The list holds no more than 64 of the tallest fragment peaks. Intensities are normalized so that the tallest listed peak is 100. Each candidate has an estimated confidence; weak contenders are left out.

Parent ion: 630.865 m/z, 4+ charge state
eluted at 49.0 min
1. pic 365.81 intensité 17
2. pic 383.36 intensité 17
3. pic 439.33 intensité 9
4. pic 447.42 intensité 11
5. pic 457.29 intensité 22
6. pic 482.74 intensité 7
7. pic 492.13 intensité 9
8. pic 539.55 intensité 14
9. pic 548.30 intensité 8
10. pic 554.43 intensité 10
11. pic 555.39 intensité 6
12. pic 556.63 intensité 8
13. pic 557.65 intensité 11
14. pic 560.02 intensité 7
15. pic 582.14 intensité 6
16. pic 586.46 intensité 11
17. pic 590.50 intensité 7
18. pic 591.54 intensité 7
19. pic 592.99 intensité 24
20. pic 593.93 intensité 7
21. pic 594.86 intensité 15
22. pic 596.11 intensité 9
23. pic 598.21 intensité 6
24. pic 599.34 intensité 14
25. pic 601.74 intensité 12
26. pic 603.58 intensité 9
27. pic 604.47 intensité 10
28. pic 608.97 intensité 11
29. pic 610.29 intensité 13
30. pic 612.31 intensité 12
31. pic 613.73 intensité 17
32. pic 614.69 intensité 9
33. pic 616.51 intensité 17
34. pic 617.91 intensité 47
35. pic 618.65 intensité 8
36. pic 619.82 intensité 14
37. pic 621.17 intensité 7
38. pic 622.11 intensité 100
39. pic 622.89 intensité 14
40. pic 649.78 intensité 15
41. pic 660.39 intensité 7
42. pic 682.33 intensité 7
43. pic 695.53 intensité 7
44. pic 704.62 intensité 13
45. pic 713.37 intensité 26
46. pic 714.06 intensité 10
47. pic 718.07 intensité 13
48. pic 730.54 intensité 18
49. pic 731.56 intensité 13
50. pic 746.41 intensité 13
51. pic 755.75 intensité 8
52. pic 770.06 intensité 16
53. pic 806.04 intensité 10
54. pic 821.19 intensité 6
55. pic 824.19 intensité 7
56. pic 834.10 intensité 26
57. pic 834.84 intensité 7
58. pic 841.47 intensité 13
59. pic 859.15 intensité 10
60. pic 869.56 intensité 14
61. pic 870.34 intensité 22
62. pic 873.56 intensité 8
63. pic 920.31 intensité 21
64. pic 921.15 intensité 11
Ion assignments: y7 (730.54) | y12^2 (592.99) | y15^2 (770.06) | y18^2 (869.56) | y19^2 (920.31) | b4 (457.29) | b6 (682.33) | b12^2 (612.31) | b14-H2O^2 (695.53) | y14^2 or y7-NH3 (713.37)
Proposed peptide: EGRNPQTGAALQIAAAKLPGFKPGK - 75% or EGRNPQTGAAIQIAAAKLPGFKPGK - 20%
Observed mass: 2519.431 Da

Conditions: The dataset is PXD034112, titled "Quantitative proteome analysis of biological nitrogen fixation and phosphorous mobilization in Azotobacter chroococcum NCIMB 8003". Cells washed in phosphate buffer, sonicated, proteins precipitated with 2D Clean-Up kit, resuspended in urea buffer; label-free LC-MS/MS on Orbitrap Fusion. Sample conditions: organism: Azotobacter chroococcum; strain: NCIMB 8003; material: cells. Digestion: trypsin. Acquired on Orbitrap Fusion with CID. Fragments were measured at unit resolution, so match them within 0.5 m/z.